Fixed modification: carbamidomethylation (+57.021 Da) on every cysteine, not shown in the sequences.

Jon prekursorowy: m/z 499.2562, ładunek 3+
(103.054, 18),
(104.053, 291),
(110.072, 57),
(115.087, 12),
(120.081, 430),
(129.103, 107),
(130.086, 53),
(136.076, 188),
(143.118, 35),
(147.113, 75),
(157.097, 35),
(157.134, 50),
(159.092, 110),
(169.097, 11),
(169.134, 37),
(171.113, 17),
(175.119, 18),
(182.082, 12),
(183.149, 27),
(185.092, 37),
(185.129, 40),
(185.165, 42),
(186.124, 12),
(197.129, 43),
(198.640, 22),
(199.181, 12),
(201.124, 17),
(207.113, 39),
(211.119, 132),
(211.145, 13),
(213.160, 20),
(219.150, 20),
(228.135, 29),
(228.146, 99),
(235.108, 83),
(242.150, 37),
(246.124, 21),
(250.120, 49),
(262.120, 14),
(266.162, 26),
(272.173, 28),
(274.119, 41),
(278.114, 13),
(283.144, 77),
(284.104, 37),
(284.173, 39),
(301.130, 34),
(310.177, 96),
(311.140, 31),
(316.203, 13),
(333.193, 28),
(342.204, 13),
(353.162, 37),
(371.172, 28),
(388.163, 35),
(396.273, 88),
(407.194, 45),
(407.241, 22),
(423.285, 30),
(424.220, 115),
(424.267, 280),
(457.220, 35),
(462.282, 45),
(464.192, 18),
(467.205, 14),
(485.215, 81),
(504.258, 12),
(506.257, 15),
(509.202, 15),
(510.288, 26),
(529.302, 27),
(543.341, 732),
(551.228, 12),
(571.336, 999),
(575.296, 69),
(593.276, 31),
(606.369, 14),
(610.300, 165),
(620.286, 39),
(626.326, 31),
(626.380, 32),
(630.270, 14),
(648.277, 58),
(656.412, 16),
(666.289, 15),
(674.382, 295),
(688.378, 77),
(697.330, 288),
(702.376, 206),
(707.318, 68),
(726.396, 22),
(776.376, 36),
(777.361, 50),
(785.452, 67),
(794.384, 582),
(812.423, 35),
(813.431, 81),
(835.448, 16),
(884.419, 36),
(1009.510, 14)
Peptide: ARPVFMPSWNYK
Probability: 99%
Monoisotopic mass: 1494.7442 Da; Precursor error: +1.7 ppm; Backbone bonds with an ion: 9 of 11; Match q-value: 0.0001; Protein match: 4-alpha-glucanotransferase (FUT82_07830, A0A0B7GU09)
Explained peaks:
147.113	y1
310.177	y2
424.220	y3
610.300	y4
697.330	y5
794.384	y6
228.146	b2
424.267	b4
571.336	b5
702.376	b6
129.103	y1-H2O
130.086	y1-NH3
407.194	y3-NH3
593.276	y4-NH3
776.376	y6-H2O
777.361	y6-NH3
211.119	b2-NH3
407.241	b4-NH3
396.273	a4
543.341	a5
674.382	a6
157.097	int(PS-CO)
169.134	int(PV-CO)
185.092	int(PS)
197.129	int(PV)
246.124	int(SW-CO)
250.120	int(NY-CO)
274.119	int(SW)
278.114	int(NY)
301.130	int(WN)
353.162	int(PSW-H2O)
371.172	int(PSW)
388.163	int(SWN)
464.192	int(WNY)
485.215	int(PSWN)
551.228	int(SWNY)
648.277	int(PSWNY)
104.053	Imm-M
120.081	Imm-F
136.076	Imm-Y
159.092	Imm-W

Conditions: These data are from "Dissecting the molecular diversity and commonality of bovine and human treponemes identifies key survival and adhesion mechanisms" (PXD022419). Proteolysis was carried out with trypsin. Acquisition was done on Q Exactive.